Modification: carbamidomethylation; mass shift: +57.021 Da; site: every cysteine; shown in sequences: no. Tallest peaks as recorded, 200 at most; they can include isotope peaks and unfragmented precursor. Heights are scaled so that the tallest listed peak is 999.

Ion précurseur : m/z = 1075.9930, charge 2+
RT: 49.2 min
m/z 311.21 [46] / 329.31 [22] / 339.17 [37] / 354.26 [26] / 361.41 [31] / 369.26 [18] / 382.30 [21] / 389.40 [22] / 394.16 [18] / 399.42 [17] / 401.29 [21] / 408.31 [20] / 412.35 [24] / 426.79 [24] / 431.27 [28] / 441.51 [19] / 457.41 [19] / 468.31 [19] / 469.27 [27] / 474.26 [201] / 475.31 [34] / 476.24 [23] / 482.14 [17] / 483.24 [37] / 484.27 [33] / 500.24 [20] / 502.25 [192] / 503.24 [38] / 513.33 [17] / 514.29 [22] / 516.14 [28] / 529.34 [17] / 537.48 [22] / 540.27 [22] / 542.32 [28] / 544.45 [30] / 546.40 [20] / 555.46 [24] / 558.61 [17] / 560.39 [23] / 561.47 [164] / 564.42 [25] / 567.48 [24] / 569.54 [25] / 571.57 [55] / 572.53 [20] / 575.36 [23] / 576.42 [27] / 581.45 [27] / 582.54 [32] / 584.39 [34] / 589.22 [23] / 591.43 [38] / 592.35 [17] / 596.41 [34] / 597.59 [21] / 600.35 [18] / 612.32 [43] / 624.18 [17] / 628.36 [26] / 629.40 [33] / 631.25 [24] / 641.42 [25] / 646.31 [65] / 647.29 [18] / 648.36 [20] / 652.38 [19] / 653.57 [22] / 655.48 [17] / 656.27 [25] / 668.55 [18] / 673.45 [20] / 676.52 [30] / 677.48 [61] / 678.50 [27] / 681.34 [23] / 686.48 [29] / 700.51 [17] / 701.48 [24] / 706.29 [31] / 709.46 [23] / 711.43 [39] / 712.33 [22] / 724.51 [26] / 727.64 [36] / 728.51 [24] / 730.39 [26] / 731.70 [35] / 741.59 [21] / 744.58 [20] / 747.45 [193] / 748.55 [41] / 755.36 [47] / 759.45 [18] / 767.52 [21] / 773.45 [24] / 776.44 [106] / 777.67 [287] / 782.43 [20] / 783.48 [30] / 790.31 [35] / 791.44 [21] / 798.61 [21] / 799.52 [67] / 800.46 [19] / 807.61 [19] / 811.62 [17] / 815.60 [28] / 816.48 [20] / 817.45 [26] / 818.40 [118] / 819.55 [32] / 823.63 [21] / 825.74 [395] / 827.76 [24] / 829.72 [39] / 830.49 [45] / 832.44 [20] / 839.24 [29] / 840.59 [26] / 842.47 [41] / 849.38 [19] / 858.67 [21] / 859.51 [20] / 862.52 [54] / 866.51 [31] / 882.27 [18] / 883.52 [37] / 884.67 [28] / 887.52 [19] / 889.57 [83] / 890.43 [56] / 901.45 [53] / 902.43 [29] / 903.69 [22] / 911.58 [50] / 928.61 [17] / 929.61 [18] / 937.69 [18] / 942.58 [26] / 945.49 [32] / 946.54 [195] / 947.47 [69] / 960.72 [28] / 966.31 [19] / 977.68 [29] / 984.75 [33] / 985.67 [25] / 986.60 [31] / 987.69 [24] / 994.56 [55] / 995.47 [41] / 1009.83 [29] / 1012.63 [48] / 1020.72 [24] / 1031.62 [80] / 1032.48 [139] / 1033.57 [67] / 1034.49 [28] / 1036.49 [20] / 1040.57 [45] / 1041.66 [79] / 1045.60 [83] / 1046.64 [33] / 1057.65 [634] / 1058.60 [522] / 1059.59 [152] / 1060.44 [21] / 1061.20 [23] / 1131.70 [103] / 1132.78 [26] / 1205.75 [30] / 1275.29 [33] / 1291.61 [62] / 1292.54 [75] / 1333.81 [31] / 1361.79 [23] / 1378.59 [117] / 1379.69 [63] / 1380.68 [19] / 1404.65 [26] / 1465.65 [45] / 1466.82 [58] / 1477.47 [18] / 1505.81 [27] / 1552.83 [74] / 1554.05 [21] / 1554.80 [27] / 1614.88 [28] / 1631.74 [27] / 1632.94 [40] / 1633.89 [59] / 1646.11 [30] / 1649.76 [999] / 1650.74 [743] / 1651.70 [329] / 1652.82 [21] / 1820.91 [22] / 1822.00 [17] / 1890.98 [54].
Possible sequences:
* YPAGIPSSSCGQGAATGTQGQR 99%
Chemical formula: C87H139N29O33S | Cleavages seen: 13 of 21 | Source protein: Lactonizing lipase (MXAN_5522, Q1D108) | Residues: 210-231 | Measured neutral mass: 2149.971 Da | Stretches of unproven order: Y1-P2, A3-I5, G11-Q12, T18-R22
Assignments: a5 = 474.26, b5 = 502.25, b5 isotope = 503.24, b6-H2O = 581.45, y5 = 589.22, y6-H2O = 628.36, y6-NH3 = 629.40, b7 = 686.48, y7 = 747.45, y7 isotope = 748.55, b8-H2O = 755.36, b8 = 773.45, y8 = 818.40, y8 isotope = 819.55, y17²⁺ = 825.74, b9-H2O = 842.47, y9 = 889.57, y9 isotope = 890.43, y10 = 946.54, y10 isotope = 947.47, y11-NH3 = 1057.65, y11-NH3 isotope = 1058.60, y12 = 1131.70, y12 isotope = 1132.78, y13 = 1291.61, y14 = 1378.59, y14 isotope = 1379.69, b15 = 1404.65, y15 = 1465.65, b16 = 1505.81, y16 = 1552.83, y17-H2O = 1631.74, y17 = 1649.76, y17 isotope = 1650.74, y20 = 1890.98

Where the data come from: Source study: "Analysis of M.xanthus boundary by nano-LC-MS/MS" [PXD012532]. In terms of species, the sample is from Myxococcus xanthus DK 1622. Colony cells at interaction zone scraped from CTT agar, sonicated in PBS, reduced/alkylated, filter desalted, trypsin in-solution digest, ZipTip C18; nano-LC C18 (Reprosil) 120 min gradient, LTQ Orbitrap Velos Pro, DDA top10 CID. Experimental condition: strain: DK1622; material: colony cells from interaction zone; medium: CTT agar (1.5%); pairing: wild type with wild type (non-boundary); genotype: wild type. Digestion was done with trypsin. Acquired on LTQ Orbitrap Velos with CID. Low-resolution MS/MS; allow 0.5 m/z on fragment masses.